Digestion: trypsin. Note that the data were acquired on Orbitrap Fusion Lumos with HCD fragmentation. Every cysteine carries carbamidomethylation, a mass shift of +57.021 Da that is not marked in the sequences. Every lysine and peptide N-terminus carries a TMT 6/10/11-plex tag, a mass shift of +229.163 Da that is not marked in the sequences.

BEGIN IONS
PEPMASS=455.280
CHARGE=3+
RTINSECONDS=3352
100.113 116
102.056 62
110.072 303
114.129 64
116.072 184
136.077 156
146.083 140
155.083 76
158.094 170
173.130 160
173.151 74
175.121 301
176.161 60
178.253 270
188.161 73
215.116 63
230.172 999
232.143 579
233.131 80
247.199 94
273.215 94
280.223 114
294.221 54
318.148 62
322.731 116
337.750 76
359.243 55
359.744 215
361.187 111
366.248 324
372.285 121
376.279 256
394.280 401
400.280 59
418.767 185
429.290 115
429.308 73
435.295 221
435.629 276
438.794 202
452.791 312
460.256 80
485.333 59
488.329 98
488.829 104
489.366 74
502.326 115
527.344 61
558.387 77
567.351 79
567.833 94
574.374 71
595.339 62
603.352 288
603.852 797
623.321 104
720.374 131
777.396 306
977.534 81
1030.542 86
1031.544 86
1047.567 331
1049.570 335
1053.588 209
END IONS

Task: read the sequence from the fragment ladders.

Precursor record: m/z 455.280 | charge 3+ | neutral mass 1362.818 Da.

We read the y series from the C-terminus, starting from water plus a proton (19.018):
y1 175.121: +156.103 = R
y2 232.143: +57.022 = G
y3 361.187: +129.044 = E
y4 460.256: +99.069 = V
y5 623.321: +163.065 = Y
y6 720.374: +97.053 = P
y7 777.396: +57.022 = G
Step from the final y ion to the whole peptide (MH+): 586.43 = K(+229.16) with the terminal +229.16

The peptide KGPYVEGR is the match, with a theoretical mass of 1362.803 Da.

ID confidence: very strong, 99%
Peak annotations: 175.12 [y1], 232.14 [y2], 361.19 [y3], 460.26 [y4], 623.32 [y5], 720.37 [y6], 777.40 [y7], 294.22 [b1^2], 322.73 [b2^2], 452.79 [b4^2], 502.33 [b5^2], 158.09 [y1-NH3], 215.12 [y2-NH3], 318.15 [int GPY], 102.06 [E immonium], 136.08 [Y immonium], 230.17 [cleaved tag]